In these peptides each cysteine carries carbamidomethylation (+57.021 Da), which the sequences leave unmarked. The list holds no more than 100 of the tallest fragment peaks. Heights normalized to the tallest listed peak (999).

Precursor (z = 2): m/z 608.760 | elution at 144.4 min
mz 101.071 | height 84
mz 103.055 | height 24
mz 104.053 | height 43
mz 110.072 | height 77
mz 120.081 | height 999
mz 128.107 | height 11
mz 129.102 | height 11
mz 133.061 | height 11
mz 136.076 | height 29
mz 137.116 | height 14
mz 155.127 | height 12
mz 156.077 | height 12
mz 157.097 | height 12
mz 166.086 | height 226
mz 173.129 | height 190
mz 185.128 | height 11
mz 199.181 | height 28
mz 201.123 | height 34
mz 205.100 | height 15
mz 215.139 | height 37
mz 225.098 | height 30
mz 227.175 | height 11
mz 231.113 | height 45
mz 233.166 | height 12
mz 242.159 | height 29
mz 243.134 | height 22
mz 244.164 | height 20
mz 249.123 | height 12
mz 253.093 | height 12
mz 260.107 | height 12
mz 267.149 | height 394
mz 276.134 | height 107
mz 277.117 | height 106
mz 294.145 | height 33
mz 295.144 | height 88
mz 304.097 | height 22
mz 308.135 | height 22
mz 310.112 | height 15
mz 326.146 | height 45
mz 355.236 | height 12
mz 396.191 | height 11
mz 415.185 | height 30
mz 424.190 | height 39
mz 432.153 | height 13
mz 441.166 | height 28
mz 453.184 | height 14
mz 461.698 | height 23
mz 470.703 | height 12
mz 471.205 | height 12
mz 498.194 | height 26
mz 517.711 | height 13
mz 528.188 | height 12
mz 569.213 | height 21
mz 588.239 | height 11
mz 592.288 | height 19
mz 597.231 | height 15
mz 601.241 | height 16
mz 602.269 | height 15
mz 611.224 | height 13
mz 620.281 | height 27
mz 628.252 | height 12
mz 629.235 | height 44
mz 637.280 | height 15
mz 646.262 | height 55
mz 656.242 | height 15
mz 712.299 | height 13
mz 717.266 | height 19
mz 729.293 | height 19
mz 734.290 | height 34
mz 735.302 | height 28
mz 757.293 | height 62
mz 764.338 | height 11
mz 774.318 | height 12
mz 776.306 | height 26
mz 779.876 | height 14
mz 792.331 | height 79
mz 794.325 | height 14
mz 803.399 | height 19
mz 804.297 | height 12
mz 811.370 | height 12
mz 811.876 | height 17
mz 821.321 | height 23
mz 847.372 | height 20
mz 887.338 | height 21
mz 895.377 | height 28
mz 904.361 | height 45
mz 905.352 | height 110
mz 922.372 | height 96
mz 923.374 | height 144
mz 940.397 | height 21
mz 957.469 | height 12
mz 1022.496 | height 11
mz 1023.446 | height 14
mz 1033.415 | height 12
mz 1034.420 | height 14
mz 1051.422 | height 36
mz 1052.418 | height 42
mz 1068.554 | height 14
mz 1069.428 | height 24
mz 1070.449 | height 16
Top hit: FFTSHN(+0.98)GMQF
Conf.: very high, 99%
Could also be: -
PTMs: deamidation on N6
Monoisotopic mass: 1215.5019 Da
Intensity explained: 72%
Species: Homo sapiens
Observed mass: 1215.505 Da
Assigned peaks:
101.071  Imm-Q
104.053  Imm-M
110.072  Imm-H
120.081  Imm-F
166.086  y1
225.098  internal-SH
231.113  internal-FT-H2O
249.123  internal-FT
253.093  internal-HN(+0.98)
260.107  internal-MQ
267.149  a2
276.134  y2-H2O
277.117  y2-NH3
294.145  y2
295.144  b2
304.097  internal-N(+0.98)GM
308.135  internal-TSH-H2O
310.112  internal-HN(+0.98)G
326.146  internal-TSH
396.191  b3
432.153  internal-N(+0.98)GMQ
453.184  b8-H2O++
517.711  b9-NH3++
592.288  a5
597.231  y5
602.269  b5-H2O
620.281  b5
717.266  y6-NH3
734.290  y6
735.302  b6
764.338  a7
774.318  b7-H2O
792.331  b7
804.297  y7-NH3
821.321  y7
895.377  a8
904.361  y8-H2O
905.352  b8-H2O
922.372  y8
923.374  b8
1033.415  b9-H2O
1034.420  b9-H2O M+1
1051.422  b9
1052.418  y9-NH3
1069.428  y9

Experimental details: Sample: Homo sapiens. Sample conditions: material: formalin-fixed paraffin-embedded tumor tissue; clinical group: diffuse large B-cell lymphoma; mixed: patient tumor and super-SILAC cell line standard; extract: tryptic peptides, strong anion exchange fractionation. For these spectra the fragmentation method was HCD.